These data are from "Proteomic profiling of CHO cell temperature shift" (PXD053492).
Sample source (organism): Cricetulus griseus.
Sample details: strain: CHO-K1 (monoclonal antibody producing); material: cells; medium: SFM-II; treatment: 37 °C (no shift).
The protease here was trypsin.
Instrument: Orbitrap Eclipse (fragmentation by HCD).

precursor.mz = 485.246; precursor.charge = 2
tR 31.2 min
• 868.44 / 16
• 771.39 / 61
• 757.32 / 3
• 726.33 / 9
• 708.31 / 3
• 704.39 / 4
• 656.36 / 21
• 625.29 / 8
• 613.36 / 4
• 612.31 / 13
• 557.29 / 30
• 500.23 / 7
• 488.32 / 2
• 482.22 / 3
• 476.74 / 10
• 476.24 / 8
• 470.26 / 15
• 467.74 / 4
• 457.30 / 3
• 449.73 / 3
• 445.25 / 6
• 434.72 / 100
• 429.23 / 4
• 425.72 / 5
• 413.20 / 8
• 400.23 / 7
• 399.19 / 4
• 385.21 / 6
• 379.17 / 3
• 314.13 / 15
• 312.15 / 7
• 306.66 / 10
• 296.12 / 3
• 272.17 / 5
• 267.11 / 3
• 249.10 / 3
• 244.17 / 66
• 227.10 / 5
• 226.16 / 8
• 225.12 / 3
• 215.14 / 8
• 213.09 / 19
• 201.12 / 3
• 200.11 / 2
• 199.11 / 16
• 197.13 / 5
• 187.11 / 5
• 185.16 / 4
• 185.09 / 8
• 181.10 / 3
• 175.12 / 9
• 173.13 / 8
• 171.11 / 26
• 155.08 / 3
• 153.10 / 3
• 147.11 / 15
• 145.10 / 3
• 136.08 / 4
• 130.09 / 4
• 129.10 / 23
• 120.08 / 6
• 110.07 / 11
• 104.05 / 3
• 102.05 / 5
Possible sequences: {"TPDVSPEPK": "99%"}
Molecular formula: C42H68N10O16
Calculated monoisotopic mass: 968.4815 Da
Matched intensity: 76%
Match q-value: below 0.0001
Source protein: 26S proteasome non-ATPase regulatory subunit 1 (LOC100760261, A0A8C2MWM2)
Protein's organism: Cricetulus griseus
Neutral mass: 968.477 Da
Order not shown by the fragments: P6-E7
Fragment assignments: 147.11 -> y1; 244.17 -> y2; 470.26 -> y4; 557.29 -> y5; 656.36 -> y6; 771.39 -> y7; 868.44 -> y8; 434.72 -> y8++; 199.11 -> b2; 314.13 -> b3; 413.20 -> b4; 500.23 -> b5; 726.33 -> b7; 129.10 -> y1-H2O; 130.09 -> y1-NH3; 226.16 -> y2-H2O; 425.72 -> y8-H2O++; 181.10 -> b2-H2O; 296.12 -> b3-H2O; 482.22 -> b5-H2O; 171.11 -> a2; 385.21 -> a4; 476.24 -> parent-H2O++; 185.09 -> SP internal; 187.11 -> VS internal; 213.09 -> PD internal; 227.10 -> PE internal; 312.15 -> PDV internal; 399.19 -> PDVS internal; 625.29 -> PDVSPE internal; 102.05 -> imm E